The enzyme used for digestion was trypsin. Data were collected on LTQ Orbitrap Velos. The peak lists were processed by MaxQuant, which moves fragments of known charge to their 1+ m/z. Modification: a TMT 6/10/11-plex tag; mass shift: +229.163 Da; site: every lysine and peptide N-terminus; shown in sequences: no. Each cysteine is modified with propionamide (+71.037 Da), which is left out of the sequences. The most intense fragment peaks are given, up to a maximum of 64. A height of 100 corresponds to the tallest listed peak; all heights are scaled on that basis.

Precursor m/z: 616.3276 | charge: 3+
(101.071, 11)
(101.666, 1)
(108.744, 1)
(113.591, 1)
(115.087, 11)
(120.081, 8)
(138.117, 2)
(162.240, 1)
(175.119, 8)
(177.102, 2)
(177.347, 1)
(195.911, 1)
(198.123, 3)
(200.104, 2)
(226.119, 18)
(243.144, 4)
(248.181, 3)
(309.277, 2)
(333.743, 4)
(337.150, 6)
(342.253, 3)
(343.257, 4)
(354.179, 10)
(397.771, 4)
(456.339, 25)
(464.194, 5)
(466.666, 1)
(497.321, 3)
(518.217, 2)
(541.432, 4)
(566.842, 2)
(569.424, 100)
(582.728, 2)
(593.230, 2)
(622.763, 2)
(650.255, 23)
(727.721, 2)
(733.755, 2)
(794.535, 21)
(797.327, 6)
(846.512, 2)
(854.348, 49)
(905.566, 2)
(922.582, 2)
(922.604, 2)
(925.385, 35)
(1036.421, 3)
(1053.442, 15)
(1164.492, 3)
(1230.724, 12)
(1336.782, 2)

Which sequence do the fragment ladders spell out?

Taking the precursor at m/z 616.3276 with its charge of 3+, we get a neutral mass of 1845.961 Da.

y ladder (C-terminus first), start = water + proton (19.018):
y1 175.119: +156.101 = R
y3 464.194: +289.075 = possibly C(+71.04) + D (order not shown)
y4 593.230: +129.036 = E
y5 650.255: +57.025 = G
y6 797.327: +147.072 = F
y7 854.348: +57.021 = G
y8 925.385: +71.037 = A
y9 1053.442: +128.057 = Q
Intact peptide (MH+) less the final y ion: 793.53 = an unassigned stretch

b series from the N-terminal end, starting value H+ (1.007):
b1 343.257: +342.250 = L/I with the terminal +229.16
b2 456.339: +113.082 = L/I
b3 569.424: +113.085 = L/I
b5 794.535: +225.111 = possibly P + Q (order not shown)

Sequence with mass gaps: LLL{225.111}QAGFGE{289.075}R. L is written for L/I.

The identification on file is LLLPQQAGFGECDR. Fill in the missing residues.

The gap of 225.111 is PQ, calculated 225.111.
The gap of 289.075 is C(+71.04)D, calculated 289.073.
Total: 1845.961 Da calculated, 1845.961 Da from the precursor.

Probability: 99%
Annotated peaks: y1 175.12, y3 464.19, y4 593.23, y5 650.26, y6 797.33, y7 854.35, y8 925.39, y9 1053.44, b1 343.26, b2 456.34, b3 569.42, b5 794.54, y9-NH3 1036.42, y9-H2O++ 518.22, b6-NH3 905.57, a3 541.43, int(PQ-CO) 198.12, int(QA) 200.10, int(PQ) 226.12, int(PQQ) 354.18, Imm-Q 101.07, Imm-F 120.08